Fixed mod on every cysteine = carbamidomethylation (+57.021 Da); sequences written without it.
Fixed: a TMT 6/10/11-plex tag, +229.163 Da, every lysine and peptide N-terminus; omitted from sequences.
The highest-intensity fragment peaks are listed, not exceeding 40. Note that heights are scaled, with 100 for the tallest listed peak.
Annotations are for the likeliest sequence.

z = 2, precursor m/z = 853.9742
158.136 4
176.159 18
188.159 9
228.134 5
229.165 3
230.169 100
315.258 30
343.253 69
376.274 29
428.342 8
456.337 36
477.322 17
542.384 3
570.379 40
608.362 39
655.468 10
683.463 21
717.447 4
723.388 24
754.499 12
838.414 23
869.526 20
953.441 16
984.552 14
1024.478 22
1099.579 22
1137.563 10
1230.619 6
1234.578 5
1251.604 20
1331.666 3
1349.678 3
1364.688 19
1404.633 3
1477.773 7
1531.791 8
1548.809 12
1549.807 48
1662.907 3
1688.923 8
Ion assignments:
mz,ion
376.274,y1 +K
477.322,y2 +T
608.362,y3 +M
723.388,y4 +D
838.414,y5 +D
953.441,y6 +D
1024.478,y7 +A
1137.563,y8 +L
1251.604,y9 +N
1364.688,y10 +I
343.253,b1 +L
456.337,b2 +I
570.379,b3 +N
683.463,b4 +L
754.499,b5 +A
869.526,b6 +D
984.552,b7 +D
1099.579,b8 +D
1230.619,b9 +M
1331.666,b10 +T
1234.578,y9-NH3
315.258,a1
428.342,a2
542.384,a3
655.468,a4
228.134,int IN
230.169,cleaved tag
Proposed sequence: LINLADDDMTK, very high
Molecular formula: C68[13C]8H129N15[15N]2O24S
Calculated mass: 1705.9326 Da
Error: +0.7 ppm
Explained intensity: 83%
From protein: Protein disulfide-isomerase (NEMVEDRAFT_v1g118540, A7SHH5)
Organism: Nematostella vectensis

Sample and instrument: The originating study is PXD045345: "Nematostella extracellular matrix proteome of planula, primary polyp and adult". The sample was sourced from Nematostella vectensis. Conditions of this sample: material: decellularized mesoglea (extracellular matrix). Digestion was done with trypsin. Instrument: Q Exactive.